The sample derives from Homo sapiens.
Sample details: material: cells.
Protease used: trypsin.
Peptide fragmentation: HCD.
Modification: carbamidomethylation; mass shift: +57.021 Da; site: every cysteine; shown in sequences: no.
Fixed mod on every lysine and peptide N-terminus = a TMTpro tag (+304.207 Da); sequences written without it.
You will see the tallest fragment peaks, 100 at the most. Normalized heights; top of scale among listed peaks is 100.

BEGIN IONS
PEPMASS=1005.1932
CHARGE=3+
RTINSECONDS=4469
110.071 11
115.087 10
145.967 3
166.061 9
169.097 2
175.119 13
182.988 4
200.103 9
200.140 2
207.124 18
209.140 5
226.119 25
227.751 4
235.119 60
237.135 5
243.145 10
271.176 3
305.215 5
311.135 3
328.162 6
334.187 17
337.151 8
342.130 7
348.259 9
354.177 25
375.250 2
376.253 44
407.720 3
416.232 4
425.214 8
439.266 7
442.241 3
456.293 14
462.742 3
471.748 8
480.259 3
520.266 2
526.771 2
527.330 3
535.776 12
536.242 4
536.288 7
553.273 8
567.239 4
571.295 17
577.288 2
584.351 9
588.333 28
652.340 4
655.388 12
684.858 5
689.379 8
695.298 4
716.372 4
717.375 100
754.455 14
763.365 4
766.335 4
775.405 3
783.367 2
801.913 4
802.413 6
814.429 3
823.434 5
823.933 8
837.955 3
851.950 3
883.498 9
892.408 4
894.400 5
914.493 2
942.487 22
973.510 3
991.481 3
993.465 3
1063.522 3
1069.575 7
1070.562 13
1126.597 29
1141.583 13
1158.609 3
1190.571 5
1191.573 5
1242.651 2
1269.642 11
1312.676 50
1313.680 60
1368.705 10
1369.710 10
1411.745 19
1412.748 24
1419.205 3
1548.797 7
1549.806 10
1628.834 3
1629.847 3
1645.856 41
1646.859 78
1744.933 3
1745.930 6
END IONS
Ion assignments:
175.119: y_1 +R
456.293: y_4 +PAL
527.330: y_5 +A
584.351: y_6 +G
655.388: y_7 +A
754.455: y_8 +V
883.498: y_9 +E
1069.575: y_10 +W
1126.597: y_11 +G
1312.676: y_12 +W
1411.745: y_13 +V
1548.797: y_14 +H
1645.856: y_15 +P
823.434: y_15++
1744.933: y_16 +V
376.253: b_1 +A
588.333: b_3 +PD
717.375: b_4 +E
814.429: b_5 +P
942.487: b_6 +Q
1141.583: b_8 +QA
1269.642: b_9 +Q
1368.705: b_10 +V
801.913: b_12++ +PH
271.176: y_2-NH3
439.266: y_4-NH3
1628.834: y_15-NH3
348.259: a_1
689.379: a_4
914.493: a_6
169.097: internal AP
200.103: internal QA
207.124: internal PH-CO
209.140: internal HV-CO
226.119: internal PQ
235.119: internal PH
237.135: internal HV
328.162: internal QQA
334.187: internal VPH
342.130: internal PDE
354.177: internal PQQ
425.214: internal PQQA
520.266: internal PHVW
553.273: internal PQQAQ
567.239: internal PDEPQ
577.288: internal PHVWG
652.340: internal PQQAQV
695.298: internal PDEPQQ
763.365: internal PHVWGW
110.071: imm H
305.215: intact tag
802.413: b_12++ M+1
823.933: y_15++ M+1
1313.680: y_12 M+1
1369.710: b_10 M+1
1412.748: y_13 M+1
1549.806: y_14 M+1
1629.847: y_15-NH3 M+1
1646.859: y_15 M+1
1745.930: y_16 M+1
Proposed sequence: APDEPQQAQVPHVWGWEVAGAPALR, 99%
PTMs: only the fixed ones
Chemical formula: C131[13C]7H206N36[15N]2O38
Theoretical neutral mass: 3012.5531 Da
Precursor mass error: +1.6 ppm
Cleavages seen: 20 of 24
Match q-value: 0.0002
Protein match: Mitotic interactor and substrate of PLK1 (MISP, Q8IVT2)
Residues: 513-537
Taxon: Homo sapiens
Observed mass: 3012.558 Da
Residues whose order the peaks leave open: P2-D3, Q7-A8, P22-L24